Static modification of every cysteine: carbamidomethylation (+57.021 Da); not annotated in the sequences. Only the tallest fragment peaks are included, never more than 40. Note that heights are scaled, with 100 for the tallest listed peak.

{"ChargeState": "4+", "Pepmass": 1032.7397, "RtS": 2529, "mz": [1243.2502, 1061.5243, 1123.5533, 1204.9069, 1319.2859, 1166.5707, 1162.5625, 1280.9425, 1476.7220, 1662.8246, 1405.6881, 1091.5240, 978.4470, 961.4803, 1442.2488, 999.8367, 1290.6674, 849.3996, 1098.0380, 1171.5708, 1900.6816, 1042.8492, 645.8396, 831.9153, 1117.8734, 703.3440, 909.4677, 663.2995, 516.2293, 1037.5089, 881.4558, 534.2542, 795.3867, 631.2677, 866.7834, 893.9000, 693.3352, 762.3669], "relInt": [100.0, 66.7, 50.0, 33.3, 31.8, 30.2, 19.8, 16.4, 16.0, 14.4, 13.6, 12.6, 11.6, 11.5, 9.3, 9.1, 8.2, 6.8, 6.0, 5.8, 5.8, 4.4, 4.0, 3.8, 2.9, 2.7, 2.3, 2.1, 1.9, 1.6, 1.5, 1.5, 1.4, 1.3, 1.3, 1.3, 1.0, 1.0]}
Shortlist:
1) ATDIDDEWGQDGVERVFASSSTVSVADKAIESVEETER (almost certain, 99%)
PTMs: none
Chemical formula: C173H271N47O70
Calculated mass: 4126.9091 Da
Error: +5.0 ppm
Cleavages seen: 24 of 37
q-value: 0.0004
Observed mass: 4126.930 Da
Residues the ladder does not order: A1-T2, G9-Q10, G12-V13, E14-V16, A18-T22, S24-V25, E35-R38
Interpreted peaks:
mz,ion
516.2293,b5
534.2542,y4
631.2677,b6
645.8396,y11++
663.2995,y5
703.3440,y12++
762.3669,y6
831.9153,y15++
849.3996,y7
881.4558,y16++
893.9000,b16++
909.4677,y25+++
961.4803,y27+++
978.4470,y8
999.8367,y28+++
1061.5243,y30+++
1091.5240,y9
1098.0380,y21++
1123.5533,y31+++
1162.5625,y10
1166.5707,y32+++
1171.5708,y22++
1204.9069,y33+++
1243.2502,y34+++
1280.9425,y35+++
1290.6674,y11
1319.2859,y36+++
1405.6881,y12
1476.7220,y13
1662.8246,y15

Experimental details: The biological material was derived from Arabidopsis thaliana. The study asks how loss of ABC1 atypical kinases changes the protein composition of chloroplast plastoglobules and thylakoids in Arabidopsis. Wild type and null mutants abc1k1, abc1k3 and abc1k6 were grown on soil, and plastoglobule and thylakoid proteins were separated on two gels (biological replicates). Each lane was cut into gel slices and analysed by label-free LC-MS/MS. Sample details: strain: Col-0; time: 2.5 weeks growth; medium: soil, 16 hour photoperiod. The sample was digested using trypsin. Acquired on Q Exactive.